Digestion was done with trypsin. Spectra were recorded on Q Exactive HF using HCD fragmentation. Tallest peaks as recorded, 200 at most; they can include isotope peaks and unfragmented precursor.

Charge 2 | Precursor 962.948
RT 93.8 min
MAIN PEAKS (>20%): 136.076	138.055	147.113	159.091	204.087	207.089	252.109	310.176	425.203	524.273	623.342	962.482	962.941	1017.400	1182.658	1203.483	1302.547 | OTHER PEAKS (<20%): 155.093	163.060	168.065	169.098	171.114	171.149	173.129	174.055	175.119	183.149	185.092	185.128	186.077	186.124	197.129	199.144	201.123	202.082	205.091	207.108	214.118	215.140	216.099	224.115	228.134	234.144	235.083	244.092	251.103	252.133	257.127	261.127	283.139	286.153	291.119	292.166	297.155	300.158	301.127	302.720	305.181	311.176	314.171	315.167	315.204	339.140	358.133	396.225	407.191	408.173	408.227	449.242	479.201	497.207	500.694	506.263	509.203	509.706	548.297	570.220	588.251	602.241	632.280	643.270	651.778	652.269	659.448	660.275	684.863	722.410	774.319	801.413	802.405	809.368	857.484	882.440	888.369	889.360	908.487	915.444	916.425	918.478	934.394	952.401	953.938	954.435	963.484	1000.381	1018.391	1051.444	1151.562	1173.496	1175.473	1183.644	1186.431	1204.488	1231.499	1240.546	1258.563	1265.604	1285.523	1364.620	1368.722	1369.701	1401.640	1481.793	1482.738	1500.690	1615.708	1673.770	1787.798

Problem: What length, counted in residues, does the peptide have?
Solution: Its length is 16 residues.

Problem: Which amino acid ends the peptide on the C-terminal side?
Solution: Lysine (K).

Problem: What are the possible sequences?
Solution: {"HNSGTYNNEWVVVDYK": "almost certain"}

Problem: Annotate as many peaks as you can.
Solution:
| m/z | ion |
|---|---|
| 310.176 | y(2) |
| 252.109 | b(2) |
| 425.203 | y(3) |
| 147.113 | y(1) |
| 1017.400 | b(9) |
| 524.273 | y(4) |
| 159.091 | imm W |
| 623.342 | y(5) |
| 1302.547 | b(11) |
| 136.076 | imm Y |
| 1203.483 | b(10) |
| 962.941 | prec^2 |
| 235.083 | b(2)-NH3 |
| 1401.640 | b(12) |
| 722.410 | y(6) |
| 509.203 | b(9)^2 |
| 1615.708 | b(14) |
| 1673.770 | y(14) |
| 908.487 | y(7) |
| 888.369 | b(8) |
| 602.241 | b(10)^2 |
| 314.171 | internal VVD |
| 292.166 | y(2)-H2O |
| 643.270 | b(11)-NH3^2 |
| 497.207 | b(5) |
| 1285.523 | b(11)-NH3 |
| 1204.488 | b(10) 13C |
| 660.275 | b(6) |
| 774.319 | b(7) |
| 339.140 | b(3) |
| 202.082 | internal NS |
| 1000.381 | b(9)-NH3 |
| 479.201 | b(5)-H2O |
| 1151.562 | y(9) |
| 506.263 | y(4)-H2O |
| 171.149 | internal VV-CO |
| 954.435 | prec-H2O^2 13C |
| 953.938 | prec-H2O^2 |
| 1500.690 | b(13) |
| 1265.604 | y(10) |
| 407.191 | y(3)-H2O |
| 1787.798 | y(15) |
| 224.115 | a(2) |
| 199.144 | internal VV |
| 1186.431 | b(10)-NH3 |
| 216.099 | internal NE-CO |
| 358.133 | internal NNE |
| 651.778 | b(11)^2 |
| 500.694 | b(9)-NH3^2 |
| 509.706 | b(9)^2 13C |
| 244.092 | internal NE |
| 408.173 | y(3)-NH3 |
| 286.153 | internal WV |
| 632.280 | a(6) |

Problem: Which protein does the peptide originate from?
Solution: Putative phospholipase B-like 1 (Y37D8A.2, Q9XWV2, Caenorhabditis elegans), residues 327 to 342.